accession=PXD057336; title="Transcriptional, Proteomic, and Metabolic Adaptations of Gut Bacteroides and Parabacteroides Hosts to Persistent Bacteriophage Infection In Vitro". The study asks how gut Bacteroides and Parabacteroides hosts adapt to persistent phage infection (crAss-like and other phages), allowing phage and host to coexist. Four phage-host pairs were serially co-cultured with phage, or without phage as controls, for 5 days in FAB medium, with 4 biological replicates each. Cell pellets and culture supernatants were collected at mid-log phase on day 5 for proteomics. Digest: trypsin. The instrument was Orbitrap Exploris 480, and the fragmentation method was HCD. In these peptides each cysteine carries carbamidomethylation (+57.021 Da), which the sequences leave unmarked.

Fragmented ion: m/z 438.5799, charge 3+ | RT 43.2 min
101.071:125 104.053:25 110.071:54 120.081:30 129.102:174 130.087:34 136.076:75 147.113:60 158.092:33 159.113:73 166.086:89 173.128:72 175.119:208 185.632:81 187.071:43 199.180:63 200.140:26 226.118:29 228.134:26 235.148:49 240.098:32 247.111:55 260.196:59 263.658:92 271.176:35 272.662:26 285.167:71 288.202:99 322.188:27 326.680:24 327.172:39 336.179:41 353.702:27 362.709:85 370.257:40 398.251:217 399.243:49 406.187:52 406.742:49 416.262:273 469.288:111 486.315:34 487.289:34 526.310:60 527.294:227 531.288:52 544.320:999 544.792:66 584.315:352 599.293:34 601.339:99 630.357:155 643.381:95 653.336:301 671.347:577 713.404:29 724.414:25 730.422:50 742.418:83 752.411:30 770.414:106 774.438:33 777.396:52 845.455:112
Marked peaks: 175.119 = y1 +R, 288.202 = y2 +L, 416.262 = y3 +Q, 544.320 = y4 +Q, 272.662 = y4 2+, 730.422 = y6 +SV, 845.455 = y7 +D, 285.167 = b2 +RQ, 398.251 = b3 +I, 469.288 = b4 +A, 235.148 = b4 2+, 584.315 = b5 +D, 671.347 = b6 +S, 336.179 = b6 2+, 770.414 = b7 +V, 158.092 = y1-NH3, 271.176 = y2-NH3, 526.310 = y4-H2O, 527.294 = y4-NH3, 653.336 = b6-H2O, 327.172 = b6-H2O 2+, 752.411 = b7-H2O, 370.257 = a3, 742.418 = a7, 187.071 = internal AD, 200.140 = internal VQ-CO, 228.134 = internal VQ, 101.071 = imm(Q)
Call: RQIADSVQQLR
Match probability: 0.99
Modifications: none; Chemical formula: C54H96N20O18; Calculated mass: 1312.7211 Da; Bonds covered: 9 of 10; Protein's organism: Bacteroides intestinalis; Stretches of unproven order: R1-Q2